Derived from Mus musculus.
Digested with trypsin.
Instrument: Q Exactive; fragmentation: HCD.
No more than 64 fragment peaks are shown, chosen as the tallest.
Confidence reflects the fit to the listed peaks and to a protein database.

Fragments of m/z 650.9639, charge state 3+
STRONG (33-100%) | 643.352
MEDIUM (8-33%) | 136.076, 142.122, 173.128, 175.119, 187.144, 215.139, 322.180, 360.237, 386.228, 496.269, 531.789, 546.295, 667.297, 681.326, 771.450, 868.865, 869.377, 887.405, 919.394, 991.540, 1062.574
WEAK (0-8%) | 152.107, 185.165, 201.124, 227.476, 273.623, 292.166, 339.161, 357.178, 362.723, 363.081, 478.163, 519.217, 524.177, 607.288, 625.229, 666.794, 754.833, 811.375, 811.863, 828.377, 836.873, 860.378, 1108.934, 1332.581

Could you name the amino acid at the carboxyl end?
Arginine, R.

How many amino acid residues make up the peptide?
A total of 17 residues.

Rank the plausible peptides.
ITDNM(ox)FC(triox)AGYKPGEGKR
Probability: 0.90

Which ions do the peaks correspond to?
136.076  immonium Y
175.119  y1
187.144  a2
215.139  b2
292.166  YK internal
322.180  y6²⁺
360.237  y3
386.228  y7²⁺
478.163  TDNM(ox) internal
496.269  y9²⁺
524.177  DNM(ox)F internal
531.789  y10²⁺
546.295  y5
607.288  y11²⁺
643.352  y6
771.450  y7
836.873  y15-CH4SO²⁺
868.865  y15²⁺
919.394  y16²⁺
991.540  y9
1062.574  y10